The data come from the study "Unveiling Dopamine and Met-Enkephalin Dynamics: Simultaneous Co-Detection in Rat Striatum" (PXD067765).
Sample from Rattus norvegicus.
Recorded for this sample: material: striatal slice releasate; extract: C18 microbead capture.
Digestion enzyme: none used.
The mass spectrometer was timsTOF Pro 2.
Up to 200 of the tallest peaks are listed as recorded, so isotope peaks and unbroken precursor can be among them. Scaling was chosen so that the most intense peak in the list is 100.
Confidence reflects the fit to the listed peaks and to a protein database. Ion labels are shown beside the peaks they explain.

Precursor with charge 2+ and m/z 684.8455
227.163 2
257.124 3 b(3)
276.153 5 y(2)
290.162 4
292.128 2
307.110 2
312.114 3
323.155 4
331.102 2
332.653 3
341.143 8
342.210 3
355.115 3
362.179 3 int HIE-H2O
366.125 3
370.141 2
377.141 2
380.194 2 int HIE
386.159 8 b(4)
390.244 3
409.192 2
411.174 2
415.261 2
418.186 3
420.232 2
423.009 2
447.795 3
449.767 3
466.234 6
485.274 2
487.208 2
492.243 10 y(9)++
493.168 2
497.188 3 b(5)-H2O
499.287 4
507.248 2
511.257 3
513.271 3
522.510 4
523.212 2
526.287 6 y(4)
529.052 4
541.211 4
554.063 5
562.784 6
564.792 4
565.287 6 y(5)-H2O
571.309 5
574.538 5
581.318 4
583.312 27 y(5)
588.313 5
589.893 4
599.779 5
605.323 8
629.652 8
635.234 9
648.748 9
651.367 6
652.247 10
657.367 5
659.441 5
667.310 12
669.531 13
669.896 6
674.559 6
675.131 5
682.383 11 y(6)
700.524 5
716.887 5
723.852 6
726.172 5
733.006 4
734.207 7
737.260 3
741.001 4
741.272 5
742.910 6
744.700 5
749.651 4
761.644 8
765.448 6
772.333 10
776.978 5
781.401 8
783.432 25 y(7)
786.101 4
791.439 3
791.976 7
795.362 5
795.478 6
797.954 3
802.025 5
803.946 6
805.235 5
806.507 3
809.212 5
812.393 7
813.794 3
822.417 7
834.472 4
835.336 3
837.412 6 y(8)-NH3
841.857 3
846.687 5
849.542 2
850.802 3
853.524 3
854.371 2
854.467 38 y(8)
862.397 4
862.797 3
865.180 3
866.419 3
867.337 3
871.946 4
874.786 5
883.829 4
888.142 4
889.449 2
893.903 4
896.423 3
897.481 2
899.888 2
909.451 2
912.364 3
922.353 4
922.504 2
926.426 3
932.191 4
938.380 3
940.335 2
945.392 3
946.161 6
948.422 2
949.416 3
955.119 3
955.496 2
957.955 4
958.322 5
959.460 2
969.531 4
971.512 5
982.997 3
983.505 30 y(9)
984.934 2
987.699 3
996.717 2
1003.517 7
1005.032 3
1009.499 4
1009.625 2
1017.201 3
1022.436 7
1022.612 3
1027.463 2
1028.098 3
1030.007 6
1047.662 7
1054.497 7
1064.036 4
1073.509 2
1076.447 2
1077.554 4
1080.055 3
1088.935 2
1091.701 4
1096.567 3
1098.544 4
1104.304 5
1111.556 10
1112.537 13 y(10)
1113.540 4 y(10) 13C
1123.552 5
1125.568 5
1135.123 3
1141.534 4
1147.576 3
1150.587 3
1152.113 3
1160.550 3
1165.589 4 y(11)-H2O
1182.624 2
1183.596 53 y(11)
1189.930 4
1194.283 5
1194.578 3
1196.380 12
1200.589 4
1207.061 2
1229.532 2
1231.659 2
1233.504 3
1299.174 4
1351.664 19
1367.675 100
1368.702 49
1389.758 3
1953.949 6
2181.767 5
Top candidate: GQAEEATVGHIEK
Match confidence: strong
Molecular formula: C57H93N17O22
Calculated monoisotopic mass: 1367.6681 Da
Explained intensity: 22%
Cleavages seen: 9 of 12
Protein: A-kinase anchor protein 5 (Akap5, P24587)
Protein's organism: Rattus norvegicus
Observed mass: 1367.676 Da
Order not shown by the fragments: G1-Q2, H10-I11, E12-K13